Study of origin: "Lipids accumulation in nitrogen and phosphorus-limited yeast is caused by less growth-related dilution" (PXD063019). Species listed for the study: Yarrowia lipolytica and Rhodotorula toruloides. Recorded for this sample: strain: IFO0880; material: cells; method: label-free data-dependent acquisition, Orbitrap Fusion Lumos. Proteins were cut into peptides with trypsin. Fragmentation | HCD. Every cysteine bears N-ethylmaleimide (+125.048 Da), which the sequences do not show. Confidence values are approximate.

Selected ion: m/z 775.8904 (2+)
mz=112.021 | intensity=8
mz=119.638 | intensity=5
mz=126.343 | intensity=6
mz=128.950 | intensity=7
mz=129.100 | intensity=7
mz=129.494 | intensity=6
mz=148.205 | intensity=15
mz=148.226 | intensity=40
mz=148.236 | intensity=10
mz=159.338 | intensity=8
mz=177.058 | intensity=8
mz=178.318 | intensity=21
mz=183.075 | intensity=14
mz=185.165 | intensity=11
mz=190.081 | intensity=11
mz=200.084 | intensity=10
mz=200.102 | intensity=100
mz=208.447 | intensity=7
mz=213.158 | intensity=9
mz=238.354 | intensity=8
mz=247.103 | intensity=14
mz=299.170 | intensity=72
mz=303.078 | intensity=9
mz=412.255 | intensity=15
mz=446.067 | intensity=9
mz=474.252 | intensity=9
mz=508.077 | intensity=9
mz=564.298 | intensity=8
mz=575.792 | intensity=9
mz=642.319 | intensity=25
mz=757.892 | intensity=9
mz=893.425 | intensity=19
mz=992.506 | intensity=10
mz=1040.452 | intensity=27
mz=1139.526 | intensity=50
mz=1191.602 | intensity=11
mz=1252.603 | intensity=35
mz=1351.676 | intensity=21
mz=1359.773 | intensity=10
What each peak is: 190.081 -> y2 +NG; 247.103 -> y3 +G; 642.319 -> y7; 893.425 -> y9 +NH; 1040.452 -> y10 +M[Oxidation]; 1139.526 -> y11 +V; 1252.603 -> y12 +I; 1351.676 -> y13 +V; 200.102 -> b2 +AQ; 299.170 -> b3 +V; 412.255 -> b4 +I; 1191.602 -> b11; 183.075 -> b2-NH3; 185.165 -> internal VI-CO; 213.158 -> internal VI
Call: AQVIVM[Oxidation]NHPGQIGNG
Certainty: high, 98%
Modified residues: oxidation on M6
Chemical formula: C65H107N21O21S
Calculated mass: 1549.7671 Da
Precursor mass error: -0.6 ppm
Bonds covered: 9 of 14
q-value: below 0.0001
Specificity: one end was not made by the enzyme
Residues the ladder does not order: A1-Q2, N7-H8, P9-Q11, N14-G15